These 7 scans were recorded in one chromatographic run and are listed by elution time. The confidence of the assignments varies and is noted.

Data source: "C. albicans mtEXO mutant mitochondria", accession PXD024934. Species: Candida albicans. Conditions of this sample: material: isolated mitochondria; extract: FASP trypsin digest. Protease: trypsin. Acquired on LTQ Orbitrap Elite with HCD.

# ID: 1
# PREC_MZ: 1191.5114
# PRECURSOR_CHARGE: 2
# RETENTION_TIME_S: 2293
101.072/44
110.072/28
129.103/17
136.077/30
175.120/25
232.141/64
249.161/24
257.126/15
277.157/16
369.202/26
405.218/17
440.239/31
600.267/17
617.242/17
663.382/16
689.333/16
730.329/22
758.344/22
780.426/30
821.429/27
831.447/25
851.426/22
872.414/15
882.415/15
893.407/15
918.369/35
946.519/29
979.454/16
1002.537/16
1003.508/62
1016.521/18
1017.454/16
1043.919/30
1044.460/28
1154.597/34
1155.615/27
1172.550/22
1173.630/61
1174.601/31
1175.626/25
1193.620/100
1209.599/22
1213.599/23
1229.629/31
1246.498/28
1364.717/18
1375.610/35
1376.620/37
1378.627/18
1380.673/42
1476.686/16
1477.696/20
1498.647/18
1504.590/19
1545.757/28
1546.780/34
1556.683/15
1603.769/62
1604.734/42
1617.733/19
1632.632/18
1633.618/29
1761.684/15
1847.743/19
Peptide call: YLQQSQEEQNDVC(cam)SAC(cam)AHGR selected as M+2 (favoured); alternatively YLQQSQEEQ(deam)NDVC(cam)SAC(cam)AHGR selected as M+1 (outside chance)
The 1 Da shift has two readings: isotope or deamidation.
Protein match: Ife2p (IFE2, A0A1D8PSZ0) | Species: Candida albicans
Peak labels for the leading candidate: Imm-Q (101.072), Imm-H (110.072), Imm-Y (136.077), y1 (175.120), y2 (232.141), a2 (249.161), b2 (277.157), y3 (369.202), b3 (405.218), y4 (440.239), y5 (600.267), y7 (758.344), y8 (918.369), y9 (1017.454), y18-NH3++ (1043.919), y11 (1246.498), y14 (1632.632), y16 (1847.743)

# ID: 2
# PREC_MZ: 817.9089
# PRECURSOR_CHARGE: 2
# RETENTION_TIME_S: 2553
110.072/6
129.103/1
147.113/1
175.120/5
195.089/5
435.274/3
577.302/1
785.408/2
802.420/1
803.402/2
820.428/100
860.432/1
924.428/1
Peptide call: HGTTTIVPFRDDM(ox)K selected as M+1 (uncertain)
Peak labels: Imm-H (110.072), y1-H2O (129.103), y1 (147.113), b2 (195.089), parent-CH4SO++ (785.408), y7 (924.428)

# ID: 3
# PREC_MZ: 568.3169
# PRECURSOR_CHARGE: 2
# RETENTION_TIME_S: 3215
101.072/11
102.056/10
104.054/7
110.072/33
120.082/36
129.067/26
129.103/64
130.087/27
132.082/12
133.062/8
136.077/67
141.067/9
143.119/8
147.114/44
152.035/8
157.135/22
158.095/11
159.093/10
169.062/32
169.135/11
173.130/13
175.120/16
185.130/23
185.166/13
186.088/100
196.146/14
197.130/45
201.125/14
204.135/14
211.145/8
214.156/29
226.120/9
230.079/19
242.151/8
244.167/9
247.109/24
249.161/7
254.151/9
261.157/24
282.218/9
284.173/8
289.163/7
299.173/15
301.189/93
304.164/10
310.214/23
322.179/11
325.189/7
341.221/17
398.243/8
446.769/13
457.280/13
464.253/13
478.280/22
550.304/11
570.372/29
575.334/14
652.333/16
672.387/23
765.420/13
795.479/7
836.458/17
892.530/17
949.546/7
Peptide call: GQIALSTYPGK selected as M+1 (secure)
Chemical formula: C51H83N13O16 | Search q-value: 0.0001 | Protein match: 2-dehydropantoate 2-reductase (CAALFM_C505140WA, A0A1D8PP61) | Species: Candida albicans
Peak labels: Imm-Q (101.072), y1-H2O (129.103), y1-NH3 (130.087), Imm-Y (136.077), y1 (147.114), a2 (158.095), b2-NH3 (169.062), b2 (186.088), y2 (204.135), b3 (299.173), y3 (301.189), y4 (464.253), y6 (652.333), y7 (765.420), y8 (836.458), y9 (949.546)

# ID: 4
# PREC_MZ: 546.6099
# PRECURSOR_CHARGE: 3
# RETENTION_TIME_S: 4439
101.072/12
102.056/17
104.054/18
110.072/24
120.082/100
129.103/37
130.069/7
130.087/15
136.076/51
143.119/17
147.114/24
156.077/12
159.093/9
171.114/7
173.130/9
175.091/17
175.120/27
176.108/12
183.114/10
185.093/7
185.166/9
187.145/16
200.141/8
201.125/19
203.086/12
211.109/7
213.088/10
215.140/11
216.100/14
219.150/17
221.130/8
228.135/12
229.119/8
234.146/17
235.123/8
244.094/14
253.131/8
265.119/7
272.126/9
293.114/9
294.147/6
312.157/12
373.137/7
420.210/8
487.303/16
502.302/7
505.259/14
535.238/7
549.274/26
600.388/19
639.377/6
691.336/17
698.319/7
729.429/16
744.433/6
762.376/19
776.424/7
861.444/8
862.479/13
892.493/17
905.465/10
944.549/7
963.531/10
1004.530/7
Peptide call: INEEFVEKLDGESK selected as M+1 (secure)
Chemical formula: C71H113N17O27 | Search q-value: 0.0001 | Protein match: Small ribosomal subunit protein mS29 (CAALFM_C602370CA, A0A1D8PPW1) | Species: Candida albicans
Peak labels: Imm-E (102.056), Imm-F (120.082), y1-H2O (129.103), y1-NH3 (130.087), y1 (147.114), a2 (200.141), b2-NH3 (211.109), b2 (228.135), y2 (234.146), int. NEE (373.137), y4 (420.210), y5 (535.238), y13++ (762.376), y7 (776.424), y8 (905.465), y9 (1004.530)

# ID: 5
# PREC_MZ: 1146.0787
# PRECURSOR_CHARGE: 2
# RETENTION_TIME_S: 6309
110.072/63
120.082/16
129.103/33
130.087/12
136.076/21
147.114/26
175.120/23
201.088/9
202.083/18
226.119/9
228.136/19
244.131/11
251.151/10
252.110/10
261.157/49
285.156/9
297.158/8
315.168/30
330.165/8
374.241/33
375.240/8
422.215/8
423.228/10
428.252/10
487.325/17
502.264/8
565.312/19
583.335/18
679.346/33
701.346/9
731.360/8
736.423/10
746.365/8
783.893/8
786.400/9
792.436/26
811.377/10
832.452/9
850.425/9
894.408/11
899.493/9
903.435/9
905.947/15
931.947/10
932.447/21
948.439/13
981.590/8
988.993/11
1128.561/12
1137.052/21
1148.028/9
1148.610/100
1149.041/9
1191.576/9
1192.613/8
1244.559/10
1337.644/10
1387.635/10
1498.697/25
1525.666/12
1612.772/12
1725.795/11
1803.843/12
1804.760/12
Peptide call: NSILHNLGSYSNSAESEILNK selected as M+1 (secure)
Chemical formula: C97H156N28O36 | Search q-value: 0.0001 | Protein match: Mitochondrial inner membrane magnesium transporter MRS2 (MRS2, Q5A970) | Species: Candida albicans
Peak labels: Imm-H (110.072), y1-H2O (129.103), y1-NH3 (130.087), Imm-Y (136.076), y1 (147.114), int. AE (201.088), b2 (202.083), int. NL (228.136), y2-NH3 (244.131), int. LH (251.151), int. HN (252.110), y2 (261.157), int. NLG (285.156), b3-H2O (297.158), b3 (315.168), int. SEI (330.165), y3 (374.241), int. HNLG (422.215), b4 (428.252), y4 (487.325), b5 (565.312), b6 (679.346), b7 (792.436), y7 (832.452), y17++ (931.947), y17++ iso1 (932.447), parent-NH3++ (1137.052), y11 (1191.576), y12-NH3 (1337.644), b13 (1387.635), y14 (1498.697), b17 (1803.843)

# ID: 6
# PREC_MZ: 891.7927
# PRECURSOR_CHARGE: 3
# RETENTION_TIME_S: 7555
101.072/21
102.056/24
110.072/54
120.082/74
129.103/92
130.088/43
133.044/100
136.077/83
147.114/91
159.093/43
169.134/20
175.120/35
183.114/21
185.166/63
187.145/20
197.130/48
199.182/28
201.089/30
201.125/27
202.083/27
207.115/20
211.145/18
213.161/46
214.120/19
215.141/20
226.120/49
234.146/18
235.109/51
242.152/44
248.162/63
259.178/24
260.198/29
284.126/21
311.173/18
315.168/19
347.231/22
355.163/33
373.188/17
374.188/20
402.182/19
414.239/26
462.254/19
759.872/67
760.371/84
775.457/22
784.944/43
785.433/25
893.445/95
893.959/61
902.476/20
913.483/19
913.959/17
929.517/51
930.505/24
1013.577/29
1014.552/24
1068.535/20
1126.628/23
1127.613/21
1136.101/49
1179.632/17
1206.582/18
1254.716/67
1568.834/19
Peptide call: AGLC(cam)PEQIGTHTLDHLPSDIAWIK selected as M+1 (probable)
Chemical formula: C119H186N32O36S | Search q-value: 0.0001 | Protein match: Protein phosphatase (PTC8, Q5AME8) | Species: Candida albicans
Peak labels: a2 (101.072), Imm-E (102.056), Imm-H (110.072), y1-H2O (129.103), y1-NH3 (130.088), Imm-C(cam) (133.044), y1 (147.114), Imm-W (159.093), b3 (242.152), y2 (260.198), int. PEQ (355.163), a4 (374.188), b4 (402.182), y16-NH3++ (893.959), y16++ (902.476), y8 (929.517), y18-NH3++ (1014.552), y20++ (1136.101)

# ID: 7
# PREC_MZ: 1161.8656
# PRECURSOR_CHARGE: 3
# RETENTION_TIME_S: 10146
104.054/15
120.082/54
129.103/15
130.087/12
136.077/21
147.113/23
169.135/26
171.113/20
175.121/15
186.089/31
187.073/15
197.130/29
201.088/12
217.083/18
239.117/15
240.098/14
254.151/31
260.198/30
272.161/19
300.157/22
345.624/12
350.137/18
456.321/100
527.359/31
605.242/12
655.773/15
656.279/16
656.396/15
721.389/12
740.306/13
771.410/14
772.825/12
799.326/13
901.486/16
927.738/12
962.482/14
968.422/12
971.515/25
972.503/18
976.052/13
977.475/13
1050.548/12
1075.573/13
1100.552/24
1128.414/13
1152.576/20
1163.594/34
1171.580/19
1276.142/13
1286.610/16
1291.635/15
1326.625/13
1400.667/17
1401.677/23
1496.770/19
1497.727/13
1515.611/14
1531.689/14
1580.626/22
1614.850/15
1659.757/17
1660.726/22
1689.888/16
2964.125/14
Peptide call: NAAN(deam)GGFNTNSNFADTILGAMNDAEAEDEAPVLK selected as M+1 (uncertain); alternatively NAANGGFN(deam)TNSNFADTILGAMNDAEAEDEAPVLK selected as M+1 (outside chance); alternatively NAANGGFNTN(deam)SNFADTILGAMNDAEAEDEAPVLK selected as M+1 (outside chance); alternatively NAANGGFNTNSN(deam)FADTILGAMNDAEAEDEAPVLK selected as M+1 (outside chance)
Protein match: Ion-transporting P-type ATPase (SPF1, Q59Q34) | Species: Candida albicans
Peak labels for the leading candidate: Imm-M (104.054), Imm-F (120.082), y1-H2O (129.103), y1-NH3 (130.087), y1 (147.113), int. PV-CO (169.135), int. LG (171.113), b2 (186.089), int. AN(deam) (187.073), int. PV (197.130), int. AE (201.088), int. DT (217.083), b3-H2O (239.117), b3-NH3 (240.098), y2 (260.198), y4 (456.321), y5 (527.359), y6 (656.396), y7 (771.410), y9 (971.515), y10 (1100.552), y11 (1171.580), y12 (1286.610), y13 (1400.667), y13 iso1 (1401.677), y14 (1531.689), b16-NH3 (1580.626), y16 (1659.757)